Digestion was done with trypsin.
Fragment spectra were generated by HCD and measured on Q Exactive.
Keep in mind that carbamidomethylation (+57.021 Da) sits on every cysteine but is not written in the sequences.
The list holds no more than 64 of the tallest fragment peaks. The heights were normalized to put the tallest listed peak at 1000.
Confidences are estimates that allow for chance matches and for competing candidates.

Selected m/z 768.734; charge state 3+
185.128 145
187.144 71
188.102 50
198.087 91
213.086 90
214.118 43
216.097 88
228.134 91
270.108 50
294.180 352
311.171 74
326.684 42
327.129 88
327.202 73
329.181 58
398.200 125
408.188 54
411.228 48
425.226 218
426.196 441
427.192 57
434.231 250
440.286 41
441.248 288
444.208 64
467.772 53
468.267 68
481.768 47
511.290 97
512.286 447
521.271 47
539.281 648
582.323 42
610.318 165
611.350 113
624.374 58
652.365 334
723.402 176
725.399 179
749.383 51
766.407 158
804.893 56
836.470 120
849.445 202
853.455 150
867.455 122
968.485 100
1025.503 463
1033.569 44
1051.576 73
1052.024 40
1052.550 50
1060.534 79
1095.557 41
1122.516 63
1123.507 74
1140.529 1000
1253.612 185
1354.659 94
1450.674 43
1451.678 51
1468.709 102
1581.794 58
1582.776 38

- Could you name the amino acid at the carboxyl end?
  Lysine (K)

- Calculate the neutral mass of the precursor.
  Evaluating 3 × (m/z − 1.00728) gives 2303.180 Da.

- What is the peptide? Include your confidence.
  ALPDGGVIINTLN[Deamidated]GDQNVAFFK
Probability: 0.99
Lower-ranked matches: none

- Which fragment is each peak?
  294.180 is y2 | 441.248 is y3 | 512.286 is y4 | 611.350 is y5 | 725.399 is y6 | 853.455 is y7 | 968.485 is y8 | 1025.503 is y9 | 1140.529 is y10 | 1253.612 is y11 | 1354.659 is y12 | 1468.709 is y13 | 1581.794 is y14 | 1060.534 is y20 2+ | 185.128 is b2 | 610.318 is b7 | 723.402 is b8 | 1051.576 is b11 | 1122.516 is y10-H2O | 1123.507 is y10-NH3 | 1451.678 is y13-NH3 | 1052.024 is y20-NH3 2+ | 1033.569 is b11-H2O | 582.323 is a7 | 188.102 is int(NT-CO) | 198.087 is int(NT-H2O) | 213.086 is int(PD) | 214.118 is int(NV) | 216.097 is int(NT) | 228.134 is int(IN) | 270.108 is int(PDG) | 311.171 is int(INT-H2O) | 327.129 is int(PDGG) | 327.202 is int(GGVI) | 329.181 is int(INT) | 426.196 is int(PDGGV) | 440.286 is int(VIIN) | 444.208 is int(NTLN[Deamidated]) | 539.281 is int(PDGGVI)